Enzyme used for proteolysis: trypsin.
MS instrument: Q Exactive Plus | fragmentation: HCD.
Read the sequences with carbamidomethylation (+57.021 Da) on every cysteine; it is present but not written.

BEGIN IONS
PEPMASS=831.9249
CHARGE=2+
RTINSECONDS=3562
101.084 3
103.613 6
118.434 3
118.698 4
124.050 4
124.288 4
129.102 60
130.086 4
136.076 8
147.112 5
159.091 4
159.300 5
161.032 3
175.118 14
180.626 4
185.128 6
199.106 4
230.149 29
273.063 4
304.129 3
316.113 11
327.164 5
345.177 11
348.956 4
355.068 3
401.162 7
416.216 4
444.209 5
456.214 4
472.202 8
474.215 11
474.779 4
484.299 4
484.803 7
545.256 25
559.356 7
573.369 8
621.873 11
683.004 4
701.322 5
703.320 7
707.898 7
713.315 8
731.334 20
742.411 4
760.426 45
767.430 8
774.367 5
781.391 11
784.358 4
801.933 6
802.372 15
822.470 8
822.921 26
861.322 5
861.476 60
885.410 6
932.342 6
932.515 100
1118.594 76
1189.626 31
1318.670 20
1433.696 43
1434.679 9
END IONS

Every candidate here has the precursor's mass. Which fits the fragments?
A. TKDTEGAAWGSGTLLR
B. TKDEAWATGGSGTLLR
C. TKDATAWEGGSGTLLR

Candidate B.

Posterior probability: 99%
Assigned peaks: 175.118 (y1), 559.356 (y5), 760.426 (y8), 861.476 (y9), 932.515 (y10), 1118.594 (y11), 1189.626 (y12), 1318.670 (y13), 1433.696 (y14), 781.391 (y15^2), 230.149 (b2), 345.177 (b3), 474.215 (b4), 545.256 (b5), 731.334 (b6), 802.372 (b7), 742.411 (y8-H2O), 327.164 (b3-H2O), 456.214 (b4-H2O), 713.315 (b6-H2O), 784.358 (b7-H2O), 885.410 (b8-H2O), 822.921 (precursor-H2O^2), 316.113 (DEA internal), 444.209 (KDEA internal), 159.091 (imm(W))